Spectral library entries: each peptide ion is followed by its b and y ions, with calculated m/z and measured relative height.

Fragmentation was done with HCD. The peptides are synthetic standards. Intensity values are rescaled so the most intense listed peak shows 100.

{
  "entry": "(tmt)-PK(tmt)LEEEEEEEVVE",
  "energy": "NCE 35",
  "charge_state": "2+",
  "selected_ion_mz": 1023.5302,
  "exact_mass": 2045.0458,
  "masses": [1571.820,1313.735,1184.693,1055.650,950.004,926.608,900.469,850.935,797.565,786.414,721.893,684.481,657.371,592.850,247.129,148.060],
  "heights": [1,3,2,2,1,3,11,100,2,66,36,3,20,10,8,5],
  "ann": ["b9","b7","b6","b5","b12²⁺","b4","b11²⁺","b10²⁺","b3","b9²⁺","b8²⁺","b2","b7²⁺","b6²⁺","y2","y1"]
}

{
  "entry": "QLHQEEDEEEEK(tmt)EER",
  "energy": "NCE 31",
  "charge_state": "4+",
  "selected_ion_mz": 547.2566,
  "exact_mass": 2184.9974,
  "masses": [1009.422,904.405,880.380,840.376,775.855,765.353,711.333,686.654,653.820,648.959,636.310,589.299,524.777,507.267,460.256,440.693,433.204,395.735,383.180,379.209,304.162,175.119],
  "heights": [4,8,7,14,22,4,91,4,56,10,13,93,100,7,36,7,9,21,5,9,26,15],
  "ann": ["b8","y12²⁺","b7","y11²⁺","y10²⁺","b6","y9²⁺","y14³⁺","y8²⁺","y13³⁺","b5","y7²⁺","y6²⁺","b4","y5²⁺","b7²⁺","y3","y4²⁺","b6²⁺","b3","y2","y1"]
}

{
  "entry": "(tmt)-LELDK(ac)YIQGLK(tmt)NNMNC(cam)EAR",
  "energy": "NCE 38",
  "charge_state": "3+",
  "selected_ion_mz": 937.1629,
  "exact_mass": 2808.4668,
  "masses": [1663.821,1535.762,1365.656,1331.741,1318.185,1282.666,1274.719,1234.117,1169.596,1146.661,1055.540,1033.577,1015.588,1008.399,970.488,901.545,894.356,888.956,870.513,832.414,780.313,768.385,739.874,700.408,683.332,666.374,649.272,585.381,535.229,472.297,435.760,375.199,343.254,246.156,175.119],
  "heights": [9,11,13,6,20,7,16,9,9,22,27,58,15,30,10,18,14,10,78,23,14,22,9,100,18,5,17,21,11,74,12,9,70,77,66],
  "ann": ["y12","y11","y9","b9","b18²⁺","b17²⁺","b8","y18²⁺","y17²⁺","b7","y15²⁺","b6","b13²⁺","y8","y14²⁺","b11²⁺","y7","y13²⁺","b5","y12²⁺","y6","y11²⁺","y10²⁺","b4","y9²⁺","b9²⁺","y5","b3","y4","b2","b5²⁺","y3","b1","y2","y1"]
}